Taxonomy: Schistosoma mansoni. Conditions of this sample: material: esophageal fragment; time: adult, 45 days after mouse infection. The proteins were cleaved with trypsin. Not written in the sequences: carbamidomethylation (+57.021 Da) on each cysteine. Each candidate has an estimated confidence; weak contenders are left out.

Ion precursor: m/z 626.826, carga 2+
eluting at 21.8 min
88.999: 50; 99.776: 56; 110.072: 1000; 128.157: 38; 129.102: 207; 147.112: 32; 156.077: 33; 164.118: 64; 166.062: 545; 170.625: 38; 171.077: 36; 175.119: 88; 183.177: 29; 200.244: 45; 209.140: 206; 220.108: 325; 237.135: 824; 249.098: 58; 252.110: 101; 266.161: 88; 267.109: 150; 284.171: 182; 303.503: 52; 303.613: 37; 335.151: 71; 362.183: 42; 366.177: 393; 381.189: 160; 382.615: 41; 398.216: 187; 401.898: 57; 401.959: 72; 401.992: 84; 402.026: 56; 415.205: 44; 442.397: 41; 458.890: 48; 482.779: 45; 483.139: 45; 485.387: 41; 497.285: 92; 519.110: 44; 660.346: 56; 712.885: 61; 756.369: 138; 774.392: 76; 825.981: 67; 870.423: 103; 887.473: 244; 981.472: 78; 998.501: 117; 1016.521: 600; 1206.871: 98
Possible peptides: {"VHELNYVNHK": "high"}
Elemental formula: C56H85N17O16
Theoretical neutral mass: 1251.6360 Da
Protein match: Uncharacterized protein (G4V7X3)
Protein's organism: Schistosoma mansoni
Annotation:
mz,ion
110.07,imm H
129.10,y1-H2O
147.11,y1
209.14,a2
237.14,b2
249.10,internal HE-H2O
252.11,internal NH
266.16,y2-H2O
267.11,internal HE
284.17,y2
366.18,b3
381.19,y3-NH3
398.22,y3
497.29,y4
660.35,y5
756.37,b6
774.39,y6
887.47,y7
998.50,y8-H2O
1016.52,y8